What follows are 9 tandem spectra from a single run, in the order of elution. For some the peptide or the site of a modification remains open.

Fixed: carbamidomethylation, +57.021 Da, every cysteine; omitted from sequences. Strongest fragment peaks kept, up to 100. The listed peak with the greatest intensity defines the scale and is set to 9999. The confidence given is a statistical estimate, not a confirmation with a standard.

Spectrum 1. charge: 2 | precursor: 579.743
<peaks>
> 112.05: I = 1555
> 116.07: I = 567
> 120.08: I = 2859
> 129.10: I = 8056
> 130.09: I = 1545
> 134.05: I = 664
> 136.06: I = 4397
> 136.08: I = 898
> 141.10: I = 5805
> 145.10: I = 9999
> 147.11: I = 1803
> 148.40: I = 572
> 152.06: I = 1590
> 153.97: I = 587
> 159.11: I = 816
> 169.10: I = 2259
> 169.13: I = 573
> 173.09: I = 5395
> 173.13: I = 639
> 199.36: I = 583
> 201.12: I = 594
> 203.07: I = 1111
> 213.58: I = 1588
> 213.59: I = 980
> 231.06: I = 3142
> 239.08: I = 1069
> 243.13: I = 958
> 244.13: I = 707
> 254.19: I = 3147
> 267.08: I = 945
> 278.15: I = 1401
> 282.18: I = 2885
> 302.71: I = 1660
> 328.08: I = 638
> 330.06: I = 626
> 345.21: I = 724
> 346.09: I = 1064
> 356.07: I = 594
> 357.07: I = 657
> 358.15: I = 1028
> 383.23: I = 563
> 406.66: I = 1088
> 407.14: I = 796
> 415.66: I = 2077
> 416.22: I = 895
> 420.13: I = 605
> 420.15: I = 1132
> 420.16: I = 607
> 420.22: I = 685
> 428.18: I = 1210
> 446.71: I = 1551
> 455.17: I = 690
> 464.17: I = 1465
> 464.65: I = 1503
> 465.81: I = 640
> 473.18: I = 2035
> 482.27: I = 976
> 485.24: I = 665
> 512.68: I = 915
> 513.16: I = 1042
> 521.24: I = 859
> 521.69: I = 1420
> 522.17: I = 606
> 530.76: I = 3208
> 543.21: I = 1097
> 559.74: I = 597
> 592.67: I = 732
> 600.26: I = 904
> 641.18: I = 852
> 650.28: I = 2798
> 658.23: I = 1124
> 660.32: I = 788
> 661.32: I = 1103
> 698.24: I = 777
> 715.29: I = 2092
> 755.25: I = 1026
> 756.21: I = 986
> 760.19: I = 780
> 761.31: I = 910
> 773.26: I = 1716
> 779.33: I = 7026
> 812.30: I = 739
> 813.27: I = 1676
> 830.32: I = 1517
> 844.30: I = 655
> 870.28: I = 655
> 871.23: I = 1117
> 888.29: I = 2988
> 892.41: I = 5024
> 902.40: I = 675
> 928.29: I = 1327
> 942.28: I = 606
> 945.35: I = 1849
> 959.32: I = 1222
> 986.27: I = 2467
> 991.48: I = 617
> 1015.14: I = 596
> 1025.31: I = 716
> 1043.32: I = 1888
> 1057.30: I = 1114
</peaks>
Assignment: S(ph)VIEENEMK
P(correct): 99%
Chemical formula: C44H76N11O21PS
Monoisotopic mass: 1157.4676 Da
Intensity explained: 27%
Source protein: Excitatory amino acid transporter 1 (SLC1A3, P43003)
Peak annotations: 129.10 is y1-H2O | 130.09 is y1-NH3 | 147.11 is y1 | 169.10 is b2-H3PO4 | 239.08 is a2 | 267.08 is b2 | 278.15 is y2 | 282.18 is b3-H3PO4 | 446.71 is y7++ | 521.24 is y4 | 530.76 is parent-H3PO4++ | 650.28 is y5 | 761.31 is y6-H2O | 779.33 is y6 | 892.41 is y7 | 991.48 is y8

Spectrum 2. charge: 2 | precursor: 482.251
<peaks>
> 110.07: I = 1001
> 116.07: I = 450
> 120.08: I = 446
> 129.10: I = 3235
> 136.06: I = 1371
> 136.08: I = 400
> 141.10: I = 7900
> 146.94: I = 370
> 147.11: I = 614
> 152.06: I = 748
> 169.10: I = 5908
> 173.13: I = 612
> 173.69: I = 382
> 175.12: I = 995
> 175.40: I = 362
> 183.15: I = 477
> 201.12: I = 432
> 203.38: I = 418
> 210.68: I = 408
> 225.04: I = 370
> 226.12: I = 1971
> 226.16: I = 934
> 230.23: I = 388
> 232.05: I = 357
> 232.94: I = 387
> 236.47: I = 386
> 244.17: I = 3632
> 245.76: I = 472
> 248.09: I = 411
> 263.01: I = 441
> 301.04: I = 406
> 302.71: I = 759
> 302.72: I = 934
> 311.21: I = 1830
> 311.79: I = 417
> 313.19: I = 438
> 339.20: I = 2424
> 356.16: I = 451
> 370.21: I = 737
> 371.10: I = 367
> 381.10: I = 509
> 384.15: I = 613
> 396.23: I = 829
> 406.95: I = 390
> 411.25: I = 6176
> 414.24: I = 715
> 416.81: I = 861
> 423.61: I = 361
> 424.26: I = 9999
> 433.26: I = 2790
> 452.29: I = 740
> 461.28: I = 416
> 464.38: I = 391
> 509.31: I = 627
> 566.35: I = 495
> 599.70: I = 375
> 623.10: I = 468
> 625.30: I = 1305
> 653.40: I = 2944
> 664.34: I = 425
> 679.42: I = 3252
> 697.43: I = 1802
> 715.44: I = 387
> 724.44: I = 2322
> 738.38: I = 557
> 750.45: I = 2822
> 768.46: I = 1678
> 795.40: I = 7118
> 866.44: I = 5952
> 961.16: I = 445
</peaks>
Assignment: PAGLLTS(ph)PK
P(correct): 95%
Chemical formula: C40H71N10O15P
Monoisotopic mass: 962.4838 Da
Intensity explained: 50%
Source protein: Disks large-associated protein 1 (DLGAP1, O14490)
Peak annotations: 129.10 is y1-H2O | 141.10 is a2 | 147.11 is y1 | 169.10 is b2 | 226.12 is b3 | 226.16 is y2-H2O | 244.17 is y2 | 311.21 is a4 | 313.19 is y3-H3PO4 | 339.20 is b4 | 414.24 is y4-H3PO4 | 433.26 is parent-H3PO4++ | 452.29 is b5 | 625.30 is y5 | 697.43 is y7-H3PO4 | 738.38 is y6 | 768.46 is y8-H3PO4 | 795.40 is y7 | 866.44 is y8

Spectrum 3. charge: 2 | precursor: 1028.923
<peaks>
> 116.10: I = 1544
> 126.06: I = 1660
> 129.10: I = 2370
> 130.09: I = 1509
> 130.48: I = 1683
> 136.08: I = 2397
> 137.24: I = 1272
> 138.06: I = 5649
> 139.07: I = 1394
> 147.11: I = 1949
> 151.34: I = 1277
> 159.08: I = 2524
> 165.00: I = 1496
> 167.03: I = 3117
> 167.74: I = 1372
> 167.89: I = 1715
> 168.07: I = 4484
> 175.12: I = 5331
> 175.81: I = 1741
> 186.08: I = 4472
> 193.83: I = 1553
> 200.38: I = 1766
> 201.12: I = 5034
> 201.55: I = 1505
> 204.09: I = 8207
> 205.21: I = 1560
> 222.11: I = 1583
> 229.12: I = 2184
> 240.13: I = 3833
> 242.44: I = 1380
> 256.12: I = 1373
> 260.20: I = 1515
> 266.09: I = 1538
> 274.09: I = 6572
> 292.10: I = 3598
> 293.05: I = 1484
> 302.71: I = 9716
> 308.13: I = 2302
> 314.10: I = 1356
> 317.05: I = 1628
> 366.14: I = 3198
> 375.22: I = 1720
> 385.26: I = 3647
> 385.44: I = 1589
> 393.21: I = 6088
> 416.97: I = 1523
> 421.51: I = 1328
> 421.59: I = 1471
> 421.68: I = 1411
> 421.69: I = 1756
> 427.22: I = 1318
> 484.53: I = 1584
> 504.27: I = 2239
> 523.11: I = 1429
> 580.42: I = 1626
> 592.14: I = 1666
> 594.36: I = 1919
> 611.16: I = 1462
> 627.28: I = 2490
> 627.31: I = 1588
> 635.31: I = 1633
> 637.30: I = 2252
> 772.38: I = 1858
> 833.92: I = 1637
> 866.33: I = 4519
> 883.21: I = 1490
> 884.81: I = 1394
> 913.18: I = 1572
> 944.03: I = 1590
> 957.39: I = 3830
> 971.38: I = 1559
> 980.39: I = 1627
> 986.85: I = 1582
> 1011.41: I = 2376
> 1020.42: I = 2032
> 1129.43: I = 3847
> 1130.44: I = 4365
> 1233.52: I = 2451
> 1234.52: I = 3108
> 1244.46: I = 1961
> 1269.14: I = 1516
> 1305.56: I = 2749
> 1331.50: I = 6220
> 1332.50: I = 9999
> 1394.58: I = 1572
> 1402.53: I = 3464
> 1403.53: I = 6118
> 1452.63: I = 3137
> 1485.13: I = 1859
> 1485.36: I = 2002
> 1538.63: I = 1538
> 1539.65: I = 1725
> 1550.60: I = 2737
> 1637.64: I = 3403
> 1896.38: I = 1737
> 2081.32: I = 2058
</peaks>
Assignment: VTGYSFASDGDSGTCS(ph)PLR
P(correct): 90%
Lower-ranked matches: VTGYSFASDGDSGT(ph)CSPLR (5%)
Chemical formula: C82H126N23O35PS
Monoisotopic mass: 2055.8245 Da
Intensity explained: 27%
Source protein: Alpha-adducin (ADD1, P35611)
Peak annotations for the first candidate: 136.08 is immonium Y | 175.12 is y1 | 201.12 is b2 | 240.13 is b3-H2O | 308.13 is internal GYS | 385.26 is y3 | 637.30 is b6-H2O | 772.38 is y7-H3PO4 | 957.39 is y8 | 1020.42 is parent-NH3++ | 1129.43 is y10 | 1130.44 is y10 13C | 1233.52 is y12-H3PO4 | 1234.52 is y12-H3PO4 13C | 1244.46 is y11 | 1331.50 is y12 | 1332.50 is y12 13C | 1402.53 is y13

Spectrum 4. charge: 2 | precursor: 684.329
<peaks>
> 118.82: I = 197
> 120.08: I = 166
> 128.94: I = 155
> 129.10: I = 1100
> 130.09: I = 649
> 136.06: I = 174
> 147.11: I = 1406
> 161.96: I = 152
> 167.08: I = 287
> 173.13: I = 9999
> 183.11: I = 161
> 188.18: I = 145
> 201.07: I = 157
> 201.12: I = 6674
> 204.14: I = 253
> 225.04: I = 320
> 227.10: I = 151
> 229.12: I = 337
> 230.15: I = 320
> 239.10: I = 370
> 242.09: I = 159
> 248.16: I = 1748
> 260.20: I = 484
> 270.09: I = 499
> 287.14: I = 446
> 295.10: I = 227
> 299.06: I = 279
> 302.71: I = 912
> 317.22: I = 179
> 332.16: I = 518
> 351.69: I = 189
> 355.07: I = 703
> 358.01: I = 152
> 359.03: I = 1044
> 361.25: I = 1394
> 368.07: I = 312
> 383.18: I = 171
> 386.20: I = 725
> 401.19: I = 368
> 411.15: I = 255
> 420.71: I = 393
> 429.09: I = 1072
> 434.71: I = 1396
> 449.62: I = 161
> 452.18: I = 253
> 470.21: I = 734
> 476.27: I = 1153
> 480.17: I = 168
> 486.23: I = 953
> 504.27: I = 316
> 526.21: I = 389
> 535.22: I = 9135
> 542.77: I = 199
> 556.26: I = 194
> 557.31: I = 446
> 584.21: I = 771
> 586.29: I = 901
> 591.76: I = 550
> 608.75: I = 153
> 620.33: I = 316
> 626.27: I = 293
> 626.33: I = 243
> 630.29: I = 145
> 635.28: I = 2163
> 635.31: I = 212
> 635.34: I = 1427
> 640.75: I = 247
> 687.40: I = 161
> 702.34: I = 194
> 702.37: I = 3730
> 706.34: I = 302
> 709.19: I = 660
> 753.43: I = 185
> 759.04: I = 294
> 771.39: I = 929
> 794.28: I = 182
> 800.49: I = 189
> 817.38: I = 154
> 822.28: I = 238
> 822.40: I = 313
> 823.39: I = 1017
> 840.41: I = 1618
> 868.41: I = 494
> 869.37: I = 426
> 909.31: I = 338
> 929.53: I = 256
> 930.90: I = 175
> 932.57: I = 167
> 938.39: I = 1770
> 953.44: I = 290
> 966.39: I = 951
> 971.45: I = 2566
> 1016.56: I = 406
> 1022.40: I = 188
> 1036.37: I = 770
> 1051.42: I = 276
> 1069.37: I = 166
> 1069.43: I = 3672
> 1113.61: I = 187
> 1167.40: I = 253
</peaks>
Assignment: S(ph)SPSEILQELGK
P(correct): 80%
Lower-ranked matches: SS(ph)PSEILQELGK (10%)
Source protein: Glutaminase kidney isoform, mitochondrial (GLS, O94925)
Peak annotations for the first candidate: 129.10 is y1-H2O | 130.09 is y1-NH3 | 147.11 is y1 | 204.14 is y2 | 317.22 is y3 | 557.31 is y10++ | 635.34 is parent-H3PO4++ | 687.40 is y6 | 800.49 is y7 | 929.53 is y8 | 1016.56 is y9 | 1113.61 is y10

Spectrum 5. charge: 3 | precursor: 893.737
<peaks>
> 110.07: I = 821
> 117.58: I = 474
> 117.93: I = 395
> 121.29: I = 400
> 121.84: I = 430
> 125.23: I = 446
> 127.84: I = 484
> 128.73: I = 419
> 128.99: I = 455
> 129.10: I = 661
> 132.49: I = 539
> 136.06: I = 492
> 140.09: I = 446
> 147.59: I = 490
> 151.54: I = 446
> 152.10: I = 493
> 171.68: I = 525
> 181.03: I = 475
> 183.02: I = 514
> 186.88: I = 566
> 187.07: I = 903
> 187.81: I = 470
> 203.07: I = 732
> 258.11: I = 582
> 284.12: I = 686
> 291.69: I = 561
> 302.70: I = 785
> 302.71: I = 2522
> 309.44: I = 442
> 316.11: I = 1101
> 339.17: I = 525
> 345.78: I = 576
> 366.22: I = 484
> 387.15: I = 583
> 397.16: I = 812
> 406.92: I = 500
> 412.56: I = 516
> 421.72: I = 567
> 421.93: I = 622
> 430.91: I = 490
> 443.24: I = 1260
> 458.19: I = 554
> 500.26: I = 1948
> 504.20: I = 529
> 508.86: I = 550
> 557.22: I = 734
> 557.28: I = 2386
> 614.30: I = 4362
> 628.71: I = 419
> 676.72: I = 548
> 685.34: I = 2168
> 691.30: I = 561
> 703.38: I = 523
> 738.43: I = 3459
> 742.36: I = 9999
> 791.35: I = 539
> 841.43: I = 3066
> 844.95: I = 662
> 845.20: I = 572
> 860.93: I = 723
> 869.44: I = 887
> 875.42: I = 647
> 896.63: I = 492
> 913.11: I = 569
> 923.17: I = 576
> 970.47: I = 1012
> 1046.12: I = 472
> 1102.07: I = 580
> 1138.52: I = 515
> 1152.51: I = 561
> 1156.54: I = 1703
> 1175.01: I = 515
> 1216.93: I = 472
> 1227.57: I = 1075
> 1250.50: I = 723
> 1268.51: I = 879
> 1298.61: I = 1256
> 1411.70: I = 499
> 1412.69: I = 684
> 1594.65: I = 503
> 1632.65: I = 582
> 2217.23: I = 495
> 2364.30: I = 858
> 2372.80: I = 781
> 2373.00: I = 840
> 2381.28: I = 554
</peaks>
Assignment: DSVDSAGTS(ph)PTAVLAAGEEVGAGGGPGGGR
P(correct): 65%
Lower-ranked matches: DSVDSAGT(ph)SPTAVLAAGEEVGAGGGPGGGR (10%); DSVDSAGTSPT(ph)AVLAAGEEVGAGGGPGGGR (10%)
Source protein: Tumor protein p63-regulated gene 1-like protein (TPRG1L, Q5T0D9)
Peak annotations for the first candidate: 187.07 is internal GE | 203.07 is b2 | 258.11 is internal AGE | 284.12 is b3-H2O | 316.11 is internal GEE | 387.15 is internal AGEE | 443.24 is y5 | 500.26 is y6 | 504.20 is b5 | 557.22 is b6-H2O | 557.28 is y7 | 614.30 is y8 | 685.34 is y9 | 742.36 is y10 | 841.43 is y11 | 970.47 is y12 | 1138.52 is y14-H2O | 1156.54 is y14 | 1227.57 is y15 | 1250.50 is b13-H2O | 1268.51 is b13 | 1298.61 is y16 | 1411.70 is y17

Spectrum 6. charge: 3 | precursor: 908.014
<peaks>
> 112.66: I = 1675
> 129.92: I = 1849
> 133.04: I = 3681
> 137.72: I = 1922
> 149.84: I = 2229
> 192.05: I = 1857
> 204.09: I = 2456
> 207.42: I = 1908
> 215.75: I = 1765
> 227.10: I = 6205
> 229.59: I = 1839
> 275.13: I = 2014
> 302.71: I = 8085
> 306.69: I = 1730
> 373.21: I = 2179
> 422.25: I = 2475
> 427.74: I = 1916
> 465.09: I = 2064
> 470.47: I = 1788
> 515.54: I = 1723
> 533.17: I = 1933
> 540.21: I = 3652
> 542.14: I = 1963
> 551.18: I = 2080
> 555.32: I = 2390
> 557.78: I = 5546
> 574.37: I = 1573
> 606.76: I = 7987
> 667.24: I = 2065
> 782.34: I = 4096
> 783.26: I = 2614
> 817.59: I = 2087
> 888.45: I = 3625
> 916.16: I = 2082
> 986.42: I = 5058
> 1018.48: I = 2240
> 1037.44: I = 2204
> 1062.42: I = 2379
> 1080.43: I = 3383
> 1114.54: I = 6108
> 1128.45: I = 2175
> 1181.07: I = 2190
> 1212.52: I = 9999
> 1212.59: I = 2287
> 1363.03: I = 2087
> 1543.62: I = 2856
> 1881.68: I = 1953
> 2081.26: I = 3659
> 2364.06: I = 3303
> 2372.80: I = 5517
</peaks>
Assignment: SSCSEYS(ph)PSIESDPEGFEIS(ph)PEK as its M+1 isotope
P(correct): 70%
Lower-ranked matches: SSCSEYSPSIES(ph)DPEGFEIS(ph)PEK as its M+1 isotope (10%)
Source protein: Protein piccolo (PCLO, Q9Y6V0)
Peak annotations for the first candidate: 133.04 is immonium C(cam) | 227.10 is internal PE | 373.21 is y3 | 533.17 is b5-H2O | 540.21 is y4 | 551.18 is b5 | 555.32 is y5-H3PO4 | 557.78 is y10-H3PO4++ | 606.76 is y10++ | 782.34 is y6 | 783.26 is b7-H3PO4 | 888.45 is y8-H3PO4 | 986.42 is y8 | 1080.43 is b10-H3PO4 | 1114.54 is y10-H3PO4 | 1212.52 is y10 | 1543.62 is y13

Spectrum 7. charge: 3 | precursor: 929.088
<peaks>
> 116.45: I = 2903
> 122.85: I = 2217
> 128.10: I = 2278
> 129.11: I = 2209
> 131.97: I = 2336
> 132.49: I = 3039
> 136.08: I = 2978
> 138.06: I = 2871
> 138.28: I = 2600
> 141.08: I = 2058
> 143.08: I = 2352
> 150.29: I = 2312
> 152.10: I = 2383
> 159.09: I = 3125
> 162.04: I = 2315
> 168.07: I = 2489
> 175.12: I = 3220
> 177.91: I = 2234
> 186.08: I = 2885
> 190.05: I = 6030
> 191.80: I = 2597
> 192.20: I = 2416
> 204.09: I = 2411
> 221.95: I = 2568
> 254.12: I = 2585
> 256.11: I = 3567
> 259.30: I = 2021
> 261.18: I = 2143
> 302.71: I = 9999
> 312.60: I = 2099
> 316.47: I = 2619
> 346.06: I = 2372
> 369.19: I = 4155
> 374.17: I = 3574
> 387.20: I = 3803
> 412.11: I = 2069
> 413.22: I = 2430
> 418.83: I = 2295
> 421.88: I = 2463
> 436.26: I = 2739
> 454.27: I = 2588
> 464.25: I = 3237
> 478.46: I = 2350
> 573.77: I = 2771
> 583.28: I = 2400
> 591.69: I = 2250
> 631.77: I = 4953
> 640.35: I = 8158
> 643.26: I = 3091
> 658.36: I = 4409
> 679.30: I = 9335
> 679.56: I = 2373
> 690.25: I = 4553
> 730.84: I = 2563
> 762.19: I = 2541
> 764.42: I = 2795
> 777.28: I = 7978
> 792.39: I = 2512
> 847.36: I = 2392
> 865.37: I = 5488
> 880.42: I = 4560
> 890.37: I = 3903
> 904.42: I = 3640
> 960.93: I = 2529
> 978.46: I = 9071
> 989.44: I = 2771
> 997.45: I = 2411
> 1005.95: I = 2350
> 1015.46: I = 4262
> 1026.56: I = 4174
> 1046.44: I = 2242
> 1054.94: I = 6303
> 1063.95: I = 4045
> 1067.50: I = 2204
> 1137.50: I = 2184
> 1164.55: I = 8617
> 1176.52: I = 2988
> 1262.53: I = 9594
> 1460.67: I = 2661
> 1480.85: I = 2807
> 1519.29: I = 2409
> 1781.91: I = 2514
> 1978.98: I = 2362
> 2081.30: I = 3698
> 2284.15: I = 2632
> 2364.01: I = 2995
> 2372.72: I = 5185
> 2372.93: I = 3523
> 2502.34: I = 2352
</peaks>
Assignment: WSLASLPSSGYGTNTPSSTLSSSS(ph)SSR as its M+1 isotope
P(correct): 25%
Lower-ranked matches: WSLASLPSSGYGTNTPSSTLSSSSSS(ph)R as its M+1 isotope (20%); WSLASLPSSGYGTNTPSSTLSSSSS(ph)SR as its M+1 isotope (20%); WSLASLPSSGYGTNTPSSTLSSS(ph)SSSR as its M+1 isotope (15%)
Peak annotations for the first candidate: 136.08 is immonium Y | 159.09 is immonium W | 175.12 is y1 | 256.11 is b2-H2O | 369.19 is b3-H2O | 374.17 is internal GTNT | 387.20 is b3 | 631.77 is y12++ | 640.35 is b6-H2O | 658.36 is b6 | 679.30 is y7-H3PO4 | 690.25 is y6 | 777.28 is y7 | 792.39 is y8-H3PO4 | 890.37 is y8 | 1054.94 is y21-H2O++ | 1063.95 is y21++ | 1067.50 is y11-H3PO4 | 1164.55 is y12-H3PO4 | 1262.53 is y12

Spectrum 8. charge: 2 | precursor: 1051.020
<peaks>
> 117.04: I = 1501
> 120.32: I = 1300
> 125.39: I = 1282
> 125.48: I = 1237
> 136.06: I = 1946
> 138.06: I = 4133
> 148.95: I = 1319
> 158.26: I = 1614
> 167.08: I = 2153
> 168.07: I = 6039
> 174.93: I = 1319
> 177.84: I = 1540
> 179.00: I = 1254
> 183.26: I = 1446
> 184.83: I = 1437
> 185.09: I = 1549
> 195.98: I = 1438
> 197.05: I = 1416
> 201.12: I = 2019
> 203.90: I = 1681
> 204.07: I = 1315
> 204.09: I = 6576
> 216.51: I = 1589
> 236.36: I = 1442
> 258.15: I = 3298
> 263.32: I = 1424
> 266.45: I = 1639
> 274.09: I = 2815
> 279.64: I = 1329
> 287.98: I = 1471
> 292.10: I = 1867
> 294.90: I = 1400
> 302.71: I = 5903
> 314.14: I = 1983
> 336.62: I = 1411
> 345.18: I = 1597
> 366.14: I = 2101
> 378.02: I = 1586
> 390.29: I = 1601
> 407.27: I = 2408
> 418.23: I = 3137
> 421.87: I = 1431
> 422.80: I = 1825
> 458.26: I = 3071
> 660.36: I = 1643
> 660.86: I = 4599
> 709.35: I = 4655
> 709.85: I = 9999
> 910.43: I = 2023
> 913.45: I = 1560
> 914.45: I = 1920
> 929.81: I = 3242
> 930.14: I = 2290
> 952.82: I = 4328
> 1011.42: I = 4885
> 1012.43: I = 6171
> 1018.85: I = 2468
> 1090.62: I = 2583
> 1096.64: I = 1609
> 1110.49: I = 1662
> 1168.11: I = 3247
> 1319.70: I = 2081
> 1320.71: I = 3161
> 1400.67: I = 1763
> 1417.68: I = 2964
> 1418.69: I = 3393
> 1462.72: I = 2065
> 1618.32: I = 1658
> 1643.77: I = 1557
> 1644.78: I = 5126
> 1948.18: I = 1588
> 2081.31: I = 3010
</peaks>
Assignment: SIGISPEPPLVPTPMS(ph)PSSK
P(correct): 75%
Lower-ranked matches: SIGISPEPPLVPT(ph)PMSPSSK (15%)
Peak annotations for the first candidate: 201.12 is b2 | 258.15 is b3 | 314.14 is internal SPE | 407.27 is internal PPLV | 418.23 is y4 | 458.26 is b5 | 660.36 is y13-H3PO4++ | 709.35 is y13++ | 913.45 is y9-H3PO4 | 1011.42 is y9 | 1012.43 is y9 13C | 1090.62 is b11 | 1110.49 is y10 | 1319.70 is y13-H3PO4 | 1320.71 is y13-H3PO4 13C | 1417.68 is y13 | 1418.69 is y13 13C | 1643.77 is y15

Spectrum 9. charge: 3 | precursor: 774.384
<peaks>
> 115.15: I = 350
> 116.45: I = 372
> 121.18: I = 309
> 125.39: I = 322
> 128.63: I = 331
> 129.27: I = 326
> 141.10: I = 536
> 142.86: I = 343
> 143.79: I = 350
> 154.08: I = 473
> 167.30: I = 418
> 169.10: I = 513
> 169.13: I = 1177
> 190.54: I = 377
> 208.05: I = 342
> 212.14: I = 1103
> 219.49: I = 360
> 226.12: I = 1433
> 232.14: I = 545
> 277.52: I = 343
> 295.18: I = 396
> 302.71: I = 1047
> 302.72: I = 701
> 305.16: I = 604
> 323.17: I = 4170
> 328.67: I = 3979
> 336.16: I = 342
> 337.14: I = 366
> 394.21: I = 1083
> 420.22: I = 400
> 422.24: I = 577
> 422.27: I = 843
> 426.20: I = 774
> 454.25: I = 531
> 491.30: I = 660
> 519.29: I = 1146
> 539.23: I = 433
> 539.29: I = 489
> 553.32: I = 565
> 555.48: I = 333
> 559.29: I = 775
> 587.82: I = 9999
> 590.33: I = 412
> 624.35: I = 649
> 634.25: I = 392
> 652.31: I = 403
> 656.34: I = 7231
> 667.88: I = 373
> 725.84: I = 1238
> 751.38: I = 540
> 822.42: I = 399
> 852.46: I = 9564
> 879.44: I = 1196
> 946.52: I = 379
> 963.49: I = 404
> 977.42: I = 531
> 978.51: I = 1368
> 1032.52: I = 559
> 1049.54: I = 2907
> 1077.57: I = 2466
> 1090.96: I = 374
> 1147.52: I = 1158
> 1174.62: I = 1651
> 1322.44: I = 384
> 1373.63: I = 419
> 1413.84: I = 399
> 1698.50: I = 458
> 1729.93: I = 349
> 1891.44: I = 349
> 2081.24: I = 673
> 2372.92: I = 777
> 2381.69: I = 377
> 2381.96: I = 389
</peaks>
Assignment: LNS(ph)EPWGLVAPPQPVPPTEGR
P(correct): 90%
Chemical formula: C102H158N27O33P
Monoisotopic mass: 2320.1253 Da
Intensity explained: 71%
Source protein: Ankyrin repeat domain-containing protein 34A (ANKRD34A, Q69YU3)
Peak annotations: 141.10 is internal AP-CO | 169.10 is internal AP | 226.12 is internal PQ | 232.14 is y2 | 323.17 is internal PPQ | 328.67 is y6++ | 394.21 is internal APPQ | 420.22 is internal PPQP | 422.24 is internal PQPV | 426.20 is b4-H3PO4 | 454.25 is internal PWGL | 519.29 is internal PPQPV | 539.29 is y10++ | 553.32 is internal PWGLV | 559.29 is y5 | 587.82 is y11++ | 624.35 is internal PWGLVA | 656.34 is y6 | 852.46 is y8 | 879.44 is b8-H3PO4 | 963.49 is y9-NH3 | 977.42 is b8 | 978.51 is b9-H3PO4 | 1049.54 is b10-H3PO4 | 1077.57 is y10 | 1147.52 is b10 | 1174.62 is y11

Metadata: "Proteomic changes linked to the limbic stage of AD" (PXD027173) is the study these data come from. Biological source: Homo sapiens. Cryostat sections lysed in SDS/DTT, alkylated, ethanol precipitated; lysines chemically acetylated with NAS-d3 for global/acetylome, or Fe(III)-IMAC phosphopeptide enrichment; tryptic digestion; nanoLC C18 on Q Exactive HF-X, top20 or top15 DDA. Sample conditions: material: brain tissue, perirhinal cortex; clinical group: Alzheimer's disease (Braak stage III-IV); extract: Fe(III)-IMAC phosphopeptide enrichment. The sample was digested using trypsin. Frag. method: HCD.